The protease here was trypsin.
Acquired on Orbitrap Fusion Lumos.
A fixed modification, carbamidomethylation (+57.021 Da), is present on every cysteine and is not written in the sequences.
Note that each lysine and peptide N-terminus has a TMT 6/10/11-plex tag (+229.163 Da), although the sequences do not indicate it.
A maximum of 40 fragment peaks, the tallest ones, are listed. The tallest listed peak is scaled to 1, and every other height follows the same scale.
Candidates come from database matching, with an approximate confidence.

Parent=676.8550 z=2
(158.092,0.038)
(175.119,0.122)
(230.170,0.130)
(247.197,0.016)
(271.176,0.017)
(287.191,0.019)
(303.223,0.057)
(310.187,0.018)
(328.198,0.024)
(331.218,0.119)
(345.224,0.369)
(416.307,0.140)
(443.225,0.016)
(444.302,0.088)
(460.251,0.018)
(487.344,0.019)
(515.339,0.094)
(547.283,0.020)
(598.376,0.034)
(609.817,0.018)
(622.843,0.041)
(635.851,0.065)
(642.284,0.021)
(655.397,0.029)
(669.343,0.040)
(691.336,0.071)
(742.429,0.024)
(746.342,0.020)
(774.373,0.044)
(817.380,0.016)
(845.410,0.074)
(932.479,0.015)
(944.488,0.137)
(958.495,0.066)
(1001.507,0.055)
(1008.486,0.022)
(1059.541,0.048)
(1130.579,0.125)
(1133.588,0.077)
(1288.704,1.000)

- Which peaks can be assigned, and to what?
  175.12 → y1 +R
345.22 → y3 +GL
460.25 → y4 +D
547.28 → y5 +S
691.34 → y7 +GS
331.22 → b1 +T
444.30 → b2 +I
515.34 → b3 +A
1008.49 → b8
158.09 → y1-NH3
271.18 → y2-NH3
328.20 → y3-NH3
443.23 → y4-NH3
774.37 → y8-CH4SO
845.41 → y9-CH4SO
958.50 → y10-CH4SO
598.38 → b4-CH4SO
655.40 → b5-CH4SO
742.43 → b6-CH4SO
944.49 → b8-CH4SO
1001.51 → b9-CH4SO
303.22 → a1
416.31 → a2
487.34 → a3
230.17 → whole tag

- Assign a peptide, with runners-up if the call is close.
  TIAM(+15.99)GSSDGLR
Probability correct: 99%

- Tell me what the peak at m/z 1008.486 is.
  m/z 1008.486 represents b8, namely the first 8 residues (TIAMGSSD), charge 1+.

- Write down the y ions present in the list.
  y1, y3, y4, y5 and y7.

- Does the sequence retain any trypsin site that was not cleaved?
  It has none.